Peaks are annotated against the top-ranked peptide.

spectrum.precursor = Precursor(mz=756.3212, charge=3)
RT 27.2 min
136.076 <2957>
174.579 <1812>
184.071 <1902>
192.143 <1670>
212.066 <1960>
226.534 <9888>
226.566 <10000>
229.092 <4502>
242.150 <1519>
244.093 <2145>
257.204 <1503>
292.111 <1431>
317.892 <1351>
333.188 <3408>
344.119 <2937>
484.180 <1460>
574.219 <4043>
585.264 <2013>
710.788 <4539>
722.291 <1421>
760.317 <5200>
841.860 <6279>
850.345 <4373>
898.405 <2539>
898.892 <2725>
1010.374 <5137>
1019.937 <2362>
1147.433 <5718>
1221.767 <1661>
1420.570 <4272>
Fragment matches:
- y3, 333.188
- y7, 722.291
- y9, 850.345
- y10, 1010.374
- y11, 1147.433
- y11^2, 574.219
- y14, 1420.570
- y14^2, 710.788
- y15^2, 760.317
- y16^2, 841.860
- y17^2, 898.405
- y19^2, 1019.937
- b2, 229.092
- b3, 344.119
- b5, 585.264
- b2-17, 212.066
- internal-QL, 242.150
- internal-DQ, 244.093
- Y immonium, 136.076
Peptide: NNDQLYVTTAHC(+57.02)GAC(+57.02)GGDASR [0.99]
Modifications: carbamidomethylation on C12 and carbamidomethylation on C15
Chemical formula: C89H139N31O35S2
Monoisotopic mass: 2265.9491 Da
Share of listed intensity explained: 66%
Bond coverage: 11 of 20
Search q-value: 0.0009
Source protein: SMP-30/Gluconolactonase/LRE-like region domain-containing protein (FOMPIDRAFT_50998, S8EFR9)
Protein positions: 265-285
Residues the ladder does not order: T8-A10, G13-A14, C15-D18, A19-R21

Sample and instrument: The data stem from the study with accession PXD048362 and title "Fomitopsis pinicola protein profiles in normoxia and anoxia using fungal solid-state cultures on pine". Sample species: Fomitopsis pinicola. Proteolytic enzyme: trypsin. MS/MS acquired on Orbitrap Exploris 480.